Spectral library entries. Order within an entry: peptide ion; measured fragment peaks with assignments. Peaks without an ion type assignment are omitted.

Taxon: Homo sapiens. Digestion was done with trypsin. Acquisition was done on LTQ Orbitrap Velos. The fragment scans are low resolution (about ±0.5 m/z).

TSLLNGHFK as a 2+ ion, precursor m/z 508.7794
188.98 8 <b2>
284.08 30 <b3-H2O>
294.12 21 <y2>
302.06 14 <b3>
387.19 8 <a4>
397.21 5 <b4-H2O>
414.71 67 <y7++>
415.22 35 <b4>
431.17 5 <y3>
458.17 17 <y8++>
488.23 24 <y4>
489.19 8 <y4 iso1>
499.74 100 <p-H2O++>
529.27 4 <b5>
585.26 4 <y5-NH3>
602.28 68 <y5>
603.23 19 <y5 iso1>
705.23 3 <b7-H2O>
715.36 68 <y6>
716.33 27 <y6 iso1>
723.32 27 <b7>
724.25 9 <b7 iso1>
828.42 46 <y7>
829.40 22 <y7 iso1>
870.39 18 <b8>
871.34 9 <b8 iso1>
Conf.: very high, 99%